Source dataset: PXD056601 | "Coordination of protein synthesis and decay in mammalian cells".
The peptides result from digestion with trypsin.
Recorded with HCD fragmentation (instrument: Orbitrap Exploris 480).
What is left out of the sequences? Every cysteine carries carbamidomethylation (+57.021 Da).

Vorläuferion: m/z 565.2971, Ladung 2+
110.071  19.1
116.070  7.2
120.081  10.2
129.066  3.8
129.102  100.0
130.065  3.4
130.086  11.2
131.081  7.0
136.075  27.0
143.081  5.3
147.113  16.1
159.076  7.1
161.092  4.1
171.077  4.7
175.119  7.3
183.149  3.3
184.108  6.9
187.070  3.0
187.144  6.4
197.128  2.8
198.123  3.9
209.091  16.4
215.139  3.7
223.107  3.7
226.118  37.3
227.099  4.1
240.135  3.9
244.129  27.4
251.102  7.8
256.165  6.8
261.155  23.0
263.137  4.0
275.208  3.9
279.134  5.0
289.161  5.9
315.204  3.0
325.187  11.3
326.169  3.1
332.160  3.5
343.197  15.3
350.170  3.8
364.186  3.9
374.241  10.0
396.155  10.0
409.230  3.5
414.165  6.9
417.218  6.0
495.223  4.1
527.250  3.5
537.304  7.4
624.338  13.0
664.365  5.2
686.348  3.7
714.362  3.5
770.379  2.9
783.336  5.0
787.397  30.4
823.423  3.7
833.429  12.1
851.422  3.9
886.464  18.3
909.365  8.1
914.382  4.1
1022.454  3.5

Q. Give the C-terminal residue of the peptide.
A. Lysine [K].

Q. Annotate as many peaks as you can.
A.
147.113 y1+ +K
261.155 y2+ +N
374.241 y3+ +L
537.304 y4+ +Y
624.338 y5+ +S
787.397 y6+ +Y
886.464 y7+ +V
244.129 b2+ +DK
343.197 b3+ +V
129.102 y1-H2O+
130.086 y1-NH3+
226.118 b2-H2O+
227.099 b2-NH3+
325.187 b3-H2O+
326.169 b3-NH3+
851.422 b7-H2O+
315.204 a3+
223.107 int(YS-CO)
251.102 int(YS)
263.137 int(VY)
332.160 int(VYS-H2O)
350.170 int(VYS)
364.186 int(SYL)
396.155 int(YSY-H2O)
414.165 int(YSY)
527.250 int(YSYL)
136.075 imm(Y)

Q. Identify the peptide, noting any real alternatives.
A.
* DKVYSYLNK (confident)

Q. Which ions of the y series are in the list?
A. y1, y2, y3, y4, y5, y6 and y7.

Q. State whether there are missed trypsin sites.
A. Yes: after K2 (1 in all).